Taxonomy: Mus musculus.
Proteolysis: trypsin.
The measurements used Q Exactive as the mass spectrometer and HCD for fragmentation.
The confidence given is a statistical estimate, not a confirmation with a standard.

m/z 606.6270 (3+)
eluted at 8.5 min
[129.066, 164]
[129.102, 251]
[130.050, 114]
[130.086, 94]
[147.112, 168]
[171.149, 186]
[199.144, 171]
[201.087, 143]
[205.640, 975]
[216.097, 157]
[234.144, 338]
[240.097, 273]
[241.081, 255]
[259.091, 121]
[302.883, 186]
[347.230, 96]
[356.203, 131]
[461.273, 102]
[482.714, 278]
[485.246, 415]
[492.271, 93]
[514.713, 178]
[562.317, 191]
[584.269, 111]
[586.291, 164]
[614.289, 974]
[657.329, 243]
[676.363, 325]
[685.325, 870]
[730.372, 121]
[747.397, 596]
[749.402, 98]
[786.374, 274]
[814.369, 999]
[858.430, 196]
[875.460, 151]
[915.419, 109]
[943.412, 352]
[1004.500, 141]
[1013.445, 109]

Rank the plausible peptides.
1. RQAEEAEEQANTNLSK, secure, 99%

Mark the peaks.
[(129.102, "y(1)-H2O"), (130.086, "y(1)-NH3"), (147.112, "y(1)"), (201.087, "int(AE)"), (216.097, "int(NT)"), (234.144, "y(2)"), (241.081, "int(EE-H2O)"), (259.091, "int(EE)"), (347.230, "y(3)"), (356.203, "b(3)"), (461.273, "y(4)"), (485.246, "b(4)"), (562.317, "y(5)"), (586.291, "a(5)"), (614.289, "b(5)"), (657.329, "a(6)"), (676.363, "y(6)"), (685.325, "b(6)"), (730.372, "y(7)-NH3"), (747.397, "y(7)"), (786.374, "a(7)"), (814.369, "b(7)"), (858.430, "y(8)-NH3"), (875.460, "y(8)"), (915.419, "a(8)"), (943.412, "b(8)"), (1004.500, "y(9)")]

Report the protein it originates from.
Myosin-6 (Myh6, Q02566), residues 1882 to 1897; the same sequence is also encoded elsewhere (other genes: 1).